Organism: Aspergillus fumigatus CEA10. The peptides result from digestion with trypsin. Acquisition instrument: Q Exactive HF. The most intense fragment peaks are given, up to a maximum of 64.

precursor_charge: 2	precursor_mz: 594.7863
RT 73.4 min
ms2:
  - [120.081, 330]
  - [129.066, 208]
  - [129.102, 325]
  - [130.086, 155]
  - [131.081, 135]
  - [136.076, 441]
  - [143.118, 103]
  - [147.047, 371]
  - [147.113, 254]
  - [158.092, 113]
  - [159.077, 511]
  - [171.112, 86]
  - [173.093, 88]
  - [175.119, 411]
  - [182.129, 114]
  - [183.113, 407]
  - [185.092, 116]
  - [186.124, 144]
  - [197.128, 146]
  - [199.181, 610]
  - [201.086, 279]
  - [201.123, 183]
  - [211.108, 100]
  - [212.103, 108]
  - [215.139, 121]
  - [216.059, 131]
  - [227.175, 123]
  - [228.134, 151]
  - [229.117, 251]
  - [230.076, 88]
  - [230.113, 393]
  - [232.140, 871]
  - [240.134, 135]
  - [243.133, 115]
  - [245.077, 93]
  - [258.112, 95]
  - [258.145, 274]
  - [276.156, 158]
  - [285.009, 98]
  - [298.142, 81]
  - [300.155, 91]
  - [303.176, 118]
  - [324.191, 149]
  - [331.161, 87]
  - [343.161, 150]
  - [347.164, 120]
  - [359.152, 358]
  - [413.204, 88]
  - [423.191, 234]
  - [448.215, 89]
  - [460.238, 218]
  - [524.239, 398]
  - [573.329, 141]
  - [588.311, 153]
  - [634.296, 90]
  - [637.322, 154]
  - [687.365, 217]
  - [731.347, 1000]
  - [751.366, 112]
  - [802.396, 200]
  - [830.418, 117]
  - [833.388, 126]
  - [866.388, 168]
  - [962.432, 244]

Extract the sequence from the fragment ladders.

Taking the precursor at m/z 594.7863 with its charge of 2+, we get a neutral mass of 1187.558 Da.

y ladder, starting at 19.018 for water plus a proton, read from the C-terminus:
y1 175.119: +156.101 = R
y2 232.140: +57.021 = G
y3 347.164: +115.024 = a gap consistent with D
y4 448.215: +101.051 = T
y5 634.296: +186.081 = W
y6 731.347: +97.051 = P
y7 830.418: +99.071 = V
Interval from the last y ion to the full peptide (MH+): 358.15 = an unresolved gap

Here is the b series, read from the N-terminus and starting from a proton (1.007):
b2 159.077: +158.070 = a gap, perhaps A + S, or G + T
b3 230.113: +71.036 = A
b4 359.152: +129.039 = E

Result: [gap 158.070]AEVPWT[gap 115.024]GR, incomplete where a mass is shown.

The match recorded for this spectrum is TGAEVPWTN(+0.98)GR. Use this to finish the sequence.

TG accounts for the 158.070 gap (calc. 158.069).
N(+0.98) accounts for the 115.024 gap (calc. 115.027).
The peptide's calculated mass is 1187.557 Da.

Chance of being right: 99%
Ion assignments: 731.347 y6; 232.140 y2; 159.077 b2; 175.119 y1; 230.113 b3; 359.152 b4; 131.081 a2; 347.164 y3; 830.418 y7; 158.092 y1-NH3; 212.103 b3-H2O; 300.155 AEV internal; 634.296 y5; 448.215 y4; 331.161 a4